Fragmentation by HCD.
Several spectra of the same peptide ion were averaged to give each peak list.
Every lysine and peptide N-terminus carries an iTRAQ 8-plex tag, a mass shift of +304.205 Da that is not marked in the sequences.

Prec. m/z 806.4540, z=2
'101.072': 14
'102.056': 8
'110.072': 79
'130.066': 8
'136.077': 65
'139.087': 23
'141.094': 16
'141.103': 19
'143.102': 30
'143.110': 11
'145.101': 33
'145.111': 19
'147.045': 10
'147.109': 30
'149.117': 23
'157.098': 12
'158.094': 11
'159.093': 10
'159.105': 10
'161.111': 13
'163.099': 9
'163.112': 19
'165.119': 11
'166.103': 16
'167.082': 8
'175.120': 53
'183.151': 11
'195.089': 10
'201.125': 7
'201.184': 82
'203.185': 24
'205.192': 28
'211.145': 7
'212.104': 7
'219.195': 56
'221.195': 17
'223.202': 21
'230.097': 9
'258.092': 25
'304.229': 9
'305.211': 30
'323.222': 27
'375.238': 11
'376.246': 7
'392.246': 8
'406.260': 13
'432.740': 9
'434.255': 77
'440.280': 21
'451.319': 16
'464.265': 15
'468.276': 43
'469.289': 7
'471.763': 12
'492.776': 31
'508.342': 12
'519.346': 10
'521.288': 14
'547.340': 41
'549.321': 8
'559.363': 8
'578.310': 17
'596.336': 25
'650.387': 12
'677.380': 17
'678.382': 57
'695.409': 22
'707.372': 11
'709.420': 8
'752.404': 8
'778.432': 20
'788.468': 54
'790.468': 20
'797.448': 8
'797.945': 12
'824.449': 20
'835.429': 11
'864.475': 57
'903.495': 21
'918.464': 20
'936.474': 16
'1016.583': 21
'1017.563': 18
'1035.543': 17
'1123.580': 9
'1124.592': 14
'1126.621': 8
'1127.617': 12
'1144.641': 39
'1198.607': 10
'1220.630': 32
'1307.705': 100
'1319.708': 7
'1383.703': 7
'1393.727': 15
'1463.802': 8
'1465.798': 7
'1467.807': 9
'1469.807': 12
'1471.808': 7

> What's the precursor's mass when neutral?
Result 1610.893 Da; calc: (m/z − 1.00728) × 2.

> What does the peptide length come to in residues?
11 amino acid residues.

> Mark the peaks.
immonium Q 101.072 | immonium Y 136.077 | y(1)-17 158.094 | y(1) 175.120 | tag ion 305.211 | y(3) 375.238 | a(1) 440.280 | b(1) 468.276 | y(5) 559.363 | b(2) 596.336 | b(3) 709.420 | y(7) 788.468 | precursor-18^2+ 797.448 | precursor-17^2+ 797.945 | b(4) 824.449 | y(8) 903.495 | y(9) 1016.583 | b(6)-18 1035.543 | b(7) 1124.592 | y(10)-18 1126.621 | y(10)-17 1127.617 | y(10) 1144.641 | b(9)-17 1307.705

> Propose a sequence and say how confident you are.
1. YQLDTQALSLR (0.99)

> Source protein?
Co-chaperone protein HscB (hscB, P0A6L9), residues 13 to 23.

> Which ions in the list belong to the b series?
b1, b2, b3, b4 and b7.

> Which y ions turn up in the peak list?
y1, y3, y5, y7, y8, y9 and y10.